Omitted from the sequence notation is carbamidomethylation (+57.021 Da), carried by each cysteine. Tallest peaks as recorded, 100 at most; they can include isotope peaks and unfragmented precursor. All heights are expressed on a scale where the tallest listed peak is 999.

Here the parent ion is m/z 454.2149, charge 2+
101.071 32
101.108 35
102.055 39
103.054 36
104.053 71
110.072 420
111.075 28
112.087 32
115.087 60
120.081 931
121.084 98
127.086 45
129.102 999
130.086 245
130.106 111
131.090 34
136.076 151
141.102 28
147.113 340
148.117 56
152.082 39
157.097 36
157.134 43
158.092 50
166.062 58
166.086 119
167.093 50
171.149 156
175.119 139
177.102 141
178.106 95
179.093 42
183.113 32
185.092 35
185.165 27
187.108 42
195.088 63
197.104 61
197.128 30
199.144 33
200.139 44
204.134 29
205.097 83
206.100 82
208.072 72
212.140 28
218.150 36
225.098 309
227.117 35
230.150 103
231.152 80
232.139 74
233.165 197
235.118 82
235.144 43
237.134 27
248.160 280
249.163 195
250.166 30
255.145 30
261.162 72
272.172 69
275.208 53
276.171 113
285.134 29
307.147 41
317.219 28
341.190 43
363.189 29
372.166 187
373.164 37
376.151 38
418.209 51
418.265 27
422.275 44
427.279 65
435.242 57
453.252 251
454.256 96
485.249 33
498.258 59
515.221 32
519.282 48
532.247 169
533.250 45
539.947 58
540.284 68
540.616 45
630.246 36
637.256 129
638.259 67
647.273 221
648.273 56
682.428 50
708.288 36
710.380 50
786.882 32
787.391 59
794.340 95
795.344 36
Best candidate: LFDNGEGR, very high, 99%
Modified residues: none | Molecular formula: C38H58N12O14 | Calculated mass: 906.4195 Da | Precursor mass error: -4.7 ppm | Cleavages seen: 6 of 7 | Precursor neutral mass: 906.415 Da | Order not fixed by the main ion series: G5-E6
Explained peaks:
ion	m/z
imm. F	120.081
y6	647.273
a2	233.165
y5	532.247
y1	175.119
imm. F iso1	121.084
y7	794.340
y2	232.139
b2	261.162
y6 iso1	648.273
y4	418.209
y1-NH3	158.092
y5 iso1	533.250
imm. E	102.055
y7 iso1	795.344
y6-NH3	630.246
y5-NH3	515.221
imm. R-NH3	112.087

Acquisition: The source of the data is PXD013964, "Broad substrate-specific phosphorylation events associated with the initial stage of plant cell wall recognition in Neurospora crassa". The biological material was derived from Neurospora crassa. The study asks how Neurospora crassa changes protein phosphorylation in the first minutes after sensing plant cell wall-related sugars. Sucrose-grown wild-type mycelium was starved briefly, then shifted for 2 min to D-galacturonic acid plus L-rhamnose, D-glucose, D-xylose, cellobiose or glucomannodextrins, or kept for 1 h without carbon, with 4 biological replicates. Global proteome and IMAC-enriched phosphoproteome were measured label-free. Sample conditions: strain: FGSC 2489; genotype: wild type; medium: Vogel's salts, pre-grown on 2% sucrose; treatment: glucomannodextrins; dose: 2 mM; time: 2 minute. Protein digestion was performed with trypsin. The instrument used was Q Exactive.